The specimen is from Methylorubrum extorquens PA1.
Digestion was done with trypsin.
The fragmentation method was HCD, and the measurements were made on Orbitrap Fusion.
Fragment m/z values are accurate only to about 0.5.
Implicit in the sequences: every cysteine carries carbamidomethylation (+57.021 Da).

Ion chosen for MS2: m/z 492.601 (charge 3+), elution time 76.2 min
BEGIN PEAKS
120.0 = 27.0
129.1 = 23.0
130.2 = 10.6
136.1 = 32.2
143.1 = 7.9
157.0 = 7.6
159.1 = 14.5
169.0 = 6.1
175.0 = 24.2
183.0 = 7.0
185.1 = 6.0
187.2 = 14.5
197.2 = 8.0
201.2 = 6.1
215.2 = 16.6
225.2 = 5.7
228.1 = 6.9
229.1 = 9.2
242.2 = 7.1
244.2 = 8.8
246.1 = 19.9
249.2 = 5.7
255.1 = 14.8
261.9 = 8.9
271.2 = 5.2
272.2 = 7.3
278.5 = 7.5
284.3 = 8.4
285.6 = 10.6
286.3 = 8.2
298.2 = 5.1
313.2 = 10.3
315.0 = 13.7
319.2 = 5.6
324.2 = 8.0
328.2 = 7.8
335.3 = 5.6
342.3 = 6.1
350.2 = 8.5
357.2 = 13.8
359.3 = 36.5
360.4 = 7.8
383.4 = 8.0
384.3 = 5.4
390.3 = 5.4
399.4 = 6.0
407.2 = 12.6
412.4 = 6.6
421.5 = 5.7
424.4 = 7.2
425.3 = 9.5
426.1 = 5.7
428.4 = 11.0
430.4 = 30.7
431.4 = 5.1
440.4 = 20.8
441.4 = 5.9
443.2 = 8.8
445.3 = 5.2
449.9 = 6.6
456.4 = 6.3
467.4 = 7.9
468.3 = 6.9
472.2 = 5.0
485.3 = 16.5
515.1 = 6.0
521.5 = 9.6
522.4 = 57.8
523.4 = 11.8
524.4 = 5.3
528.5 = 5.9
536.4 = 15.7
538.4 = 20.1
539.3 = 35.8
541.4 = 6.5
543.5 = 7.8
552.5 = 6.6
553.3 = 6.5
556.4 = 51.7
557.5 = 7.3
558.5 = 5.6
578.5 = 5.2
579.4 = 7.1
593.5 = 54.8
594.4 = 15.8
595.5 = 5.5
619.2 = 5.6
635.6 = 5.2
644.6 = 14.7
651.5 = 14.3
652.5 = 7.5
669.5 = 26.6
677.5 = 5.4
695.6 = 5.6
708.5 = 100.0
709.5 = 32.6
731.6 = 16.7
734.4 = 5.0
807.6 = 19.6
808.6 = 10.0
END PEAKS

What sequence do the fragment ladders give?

A neutral mass of 1474.781 Da follows from the precursor at m/z 492.601 with charge 3+.

y ions: C-terminus first, starting mass water plus a proton (19.018):
y1 175.0: +156.0 = R
y2 246.1: +71.1 = A
y3 359.3: +113.2 = L/I
y4 522.4: +163.1 = Y
y5 593.5: +71.1 = A
y6 708.5: +115.0 = D
y7 807.6: +99.1 = V
Step from the final y ion to the whole peptide (MH+): 668.2 = an unassigned stretch

Start at 1.007 (a proton) and follow the b series from the N-terminus:
b2 242.2: +241.2 = a gap that could be K/Q + L/I
b3 357.2: +115.0 = D
b4 485.3: +128.1 = K/Q
b5 556.4: +71.1 = A
b6 669.5: +113.1 = L/I

These singly charged ions give only part of the sequence: [241.2]D(K/Q)ALVDAYLAR. L = Leu or Ile.

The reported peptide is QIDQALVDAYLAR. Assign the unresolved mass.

QI accounts for the 241.2 gap (calc. 241.143).
The whole peptide comes to 1474.778 Da, against 1474.781 measured.

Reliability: 99%
Marked peaks:
175.0 → y1+
246.1 → y2+
359.3 → y3+
522.4 → y4+
261.9 → y4++
593.5 → y5+
708.5 → y6+
807.6 → y7+
242.2 → b2+
357.2 → b3+
485.3 → b4+
556.4 → b5+
669.5 → b6+
538.4 → b5-H2O+
539.3 → b5-NH3+
651.5 → b12++ or b6-H2O+
136.1 → imm. Y
360.4 → y3+ isotope
523.4 → y4+ isotope
557.5 → b5+ isotope
594.4 → y5+ isotope
709.5 → y6+ isotope
808.6 → y7+ isotope